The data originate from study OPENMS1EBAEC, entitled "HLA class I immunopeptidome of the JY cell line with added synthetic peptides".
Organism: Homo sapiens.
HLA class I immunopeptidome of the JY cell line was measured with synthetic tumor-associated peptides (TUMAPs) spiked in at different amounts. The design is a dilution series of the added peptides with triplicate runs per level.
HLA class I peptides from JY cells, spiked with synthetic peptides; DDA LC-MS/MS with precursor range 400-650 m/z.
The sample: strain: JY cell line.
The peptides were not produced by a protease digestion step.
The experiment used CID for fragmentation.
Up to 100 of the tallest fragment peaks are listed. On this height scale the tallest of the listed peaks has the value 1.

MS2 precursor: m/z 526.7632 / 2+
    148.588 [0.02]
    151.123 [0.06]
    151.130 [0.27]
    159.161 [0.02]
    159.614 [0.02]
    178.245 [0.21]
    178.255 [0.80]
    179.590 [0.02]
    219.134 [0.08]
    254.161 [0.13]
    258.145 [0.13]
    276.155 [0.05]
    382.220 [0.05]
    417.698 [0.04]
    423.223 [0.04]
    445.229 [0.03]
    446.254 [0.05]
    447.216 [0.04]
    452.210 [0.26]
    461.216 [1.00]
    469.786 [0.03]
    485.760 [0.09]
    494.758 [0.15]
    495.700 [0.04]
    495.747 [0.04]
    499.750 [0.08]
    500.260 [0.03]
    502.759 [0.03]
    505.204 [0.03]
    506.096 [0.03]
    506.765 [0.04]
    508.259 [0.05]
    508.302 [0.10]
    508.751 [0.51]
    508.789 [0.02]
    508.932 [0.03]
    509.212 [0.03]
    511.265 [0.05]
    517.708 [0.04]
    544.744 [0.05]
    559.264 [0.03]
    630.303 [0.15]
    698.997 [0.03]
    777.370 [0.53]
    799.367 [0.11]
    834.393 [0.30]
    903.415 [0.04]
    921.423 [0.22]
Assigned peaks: 219.134 is y2 +SL, 276.155 is y3 +G, 423.223 is y4 +F, 799.367 is y7 +QM[+15.9949]T, 254.161 is b2 +RP, 382.220 is b3 +Q, 630.303 is b5 +M[+15.9949]T, 777.370 is b6 +F, 834.393 is b7 +G, 417.698 is b7^2, 921.423 is b8 +S, 461.216 is b8^2, 258.145 is y3-18, 903.415 is b8-18, 452.210 is b8-18^2
Call: RPQM[+15.9949]TFGSL (prob. 0.99)
Monoisotopic mass: 1051.5121 Da | Precursor error: -0.2 ppm | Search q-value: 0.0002 | Source protein: Protein SSX4 (SSX4, O60224) | Residues: 96-104 | Taxon: Homo sapiens | Residues the ladder does not order: R1-P2, M4-T5